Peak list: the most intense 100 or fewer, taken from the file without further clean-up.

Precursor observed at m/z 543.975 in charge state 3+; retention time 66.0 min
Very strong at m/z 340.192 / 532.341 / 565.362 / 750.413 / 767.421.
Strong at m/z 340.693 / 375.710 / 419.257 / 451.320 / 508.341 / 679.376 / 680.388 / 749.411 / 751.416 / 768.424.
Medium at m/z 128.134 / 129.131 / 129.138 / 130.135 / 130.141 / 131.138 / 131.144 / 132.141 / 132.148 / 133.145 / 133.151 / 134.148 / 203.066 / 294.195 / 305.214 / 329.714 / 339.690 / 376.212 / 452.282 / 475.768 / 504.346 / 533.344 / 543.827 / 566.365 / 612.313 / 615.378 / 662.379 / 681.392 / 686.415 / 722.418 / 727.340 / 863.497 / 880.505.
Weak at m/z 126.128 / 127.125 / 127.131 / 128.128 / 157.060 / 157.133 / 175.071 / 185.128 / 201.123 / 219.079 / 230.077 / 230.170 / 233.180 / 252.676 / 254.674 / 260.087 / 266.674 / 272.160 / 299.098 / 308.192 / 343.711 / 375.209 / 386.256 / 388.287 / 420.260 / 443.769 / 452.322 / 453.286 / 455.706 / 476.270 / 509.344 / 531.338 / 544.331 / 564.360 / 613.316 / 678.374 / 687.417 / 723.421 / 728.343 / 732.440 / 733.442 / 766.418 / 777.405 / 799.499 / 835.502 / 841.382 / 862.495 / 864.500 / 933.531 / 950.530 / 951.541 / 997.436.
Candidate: (+304.21)-NIM(+15.99)ALSDGGK(+304.21)
Match confidence: 99%
Other candidates: none in contention
PTMs: a TMTpro tag on the N-terminus, oxidation on M3 and a TMTpro tag on K10
Molecular formula: C57[13C]14H122N14[15N]4O22S
Bonds covered: 9 of 9
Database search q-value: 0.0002
Neutral mass: 1628.903 Da
Residues whose order the peaks leave open: none
Assignments: {"126.128": "tag reporter", "127.125": "tag reporter", "127.131": "tag reporter", "128.128": "tag reporter", "128.134": "tag reporter", "129.131": "tag reporter", "129.138": "tag reporter", "130.135": "tag reporter", "130.141": "tag reporter", "131.138": "tag reporter", "131.144": "tag reporter", "132.141": "tag reporter", "132.148": "tag reporter", "133.145": "tag reporter", "133.151": "tag reporter", "134.148": "tag reporter", "157.133": "AL-CO internal", "175.071": "SD-CO internal", "185.128": "AL internal", "201.123": "LS internal", "203.066": "SD internal", "219.079": "M(+15.99)A internal", "230.077": "DGG internal", "254.674": "y2++", "260.087": "SDG internal", "272.160": "ALS internal", "305.214": "cleaved tag", "375.209": "y5-H2O++", "419.257": "b1", "420.260": "b1 M+1", "451.320": "y1", "452.322": "y1 M+1", "504.346": "a2", "508.341": "y2", "509.344": "y2 M+1", "532.341": "b2", "533.344": "b2 M+1", "565.362": "y3", "566.365": "y3 M+1", "615.378": "b3-CH4SO", "662.379": "y4-H2O", "679.376": "b3", "680.388": "y4", "681.392": "y4 M+1", "686.415": "b4-CH4SO", "687.417": "b4-CH4SO M+1", "722.418": "a4", "723.421": "a4 M+1", "749.411": "y5-H2O", "750.413": "b4", "751.416": "b4 M+1", "767.421": "y5", "768.424": "y5 M+1", "799.499": "b5-CH4SO", "835.502": "a5", "862.495": "y6-H2O", "863.497": "b5", "864.500": "b5 M+1", "880.505": "y6", "933.531": "y7-H2O", "950.530": "b6", "951.541": "y7"}

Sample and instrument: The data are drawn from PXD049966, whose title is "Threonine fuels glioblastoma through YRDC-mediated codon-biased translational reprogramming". The sample under study is from Homo sapiens. Digestion was done with trypsin. Spectra were recorded on Orbitrap Fusion Lumos using HCD fragmentation.